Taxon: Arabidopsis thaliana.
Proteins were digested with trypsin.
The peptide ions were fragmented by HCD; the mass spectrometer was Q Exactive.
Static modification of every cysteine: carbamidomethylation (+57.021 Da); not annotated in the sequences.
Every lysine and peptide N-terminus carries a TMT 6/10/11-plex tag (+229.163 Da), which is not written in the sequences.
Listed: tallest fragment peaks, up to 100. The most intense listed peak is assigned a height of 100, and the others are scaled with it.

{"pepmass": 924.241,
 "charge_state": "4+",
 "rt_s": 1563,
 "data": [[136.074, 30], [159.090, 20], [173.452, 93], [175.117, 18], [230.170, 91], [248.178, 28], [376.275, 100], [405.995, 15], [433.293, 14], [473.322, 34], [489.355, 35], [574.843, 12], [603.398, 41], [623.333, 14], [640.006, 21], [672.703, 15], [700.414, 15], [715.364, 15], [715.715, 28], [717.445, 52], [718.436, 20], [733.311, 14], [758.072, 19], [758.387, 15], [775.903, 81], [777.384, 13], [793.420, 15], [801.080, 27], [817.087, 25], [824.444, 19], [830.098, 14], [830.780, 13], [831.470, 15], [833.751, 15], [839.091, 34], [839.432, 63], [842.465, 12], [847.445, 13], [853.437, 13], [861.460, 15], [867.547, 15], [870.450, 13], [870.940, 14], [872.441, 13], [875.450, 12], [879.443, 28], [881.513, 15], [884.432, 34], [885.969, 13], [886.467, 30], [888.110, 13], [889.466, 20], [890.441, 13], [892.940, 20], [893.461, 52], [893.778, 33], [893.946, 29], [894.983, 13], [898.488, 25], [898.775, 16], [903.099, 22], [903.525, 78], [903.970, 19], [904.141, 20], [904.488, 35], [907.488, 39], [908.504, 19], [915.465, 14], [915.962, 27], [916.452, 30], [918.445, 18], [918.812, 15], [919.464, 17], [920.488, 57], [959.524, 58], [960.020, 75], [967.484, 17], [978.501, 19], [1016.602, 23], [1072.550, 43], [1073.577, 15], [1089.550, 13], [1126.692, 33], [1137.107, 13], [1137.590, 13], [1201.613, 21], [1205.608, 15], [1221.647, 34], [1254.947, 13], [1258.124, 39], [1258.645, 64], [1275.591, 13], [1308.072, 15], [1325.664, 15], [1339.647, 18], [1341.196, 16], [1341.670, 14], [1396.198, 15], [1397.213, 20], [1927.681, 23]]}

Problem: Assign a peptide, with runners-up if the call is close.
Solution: KDEVKEENEEPEQENYLWNNIK
Estimated probability: 99%

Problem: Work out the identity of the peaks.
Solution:
y1	376.275
y2	489.355
y3	603.398
y4	717.445
y5	903.525
y6	1016.602
y10++	775.903
b9++	894.983
b10++	959.524
b10+++	640.006
b12++	1072.550
b12+++	715.364
b13+++	758.072
b14+++	801.080
b15++	1258.124
b15+++	839.091
b16++	1339.647
b16+++	893.461
b17++	1396.198
y4-NH3	700.414
b9-NH3++	886.467
Imm-Y	136.074
Imm-W	159.090
whole tag	230.170
b15+++ M+1	839.432
b10++ M+1	960.020

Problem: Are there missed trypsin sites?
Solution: 2, located after K1 and K5.

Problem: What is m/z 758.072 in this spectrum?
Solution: mz=758.072; ion=b13+++; description=the first 13 residues (KDEVKEENEEPEQ), charge 3+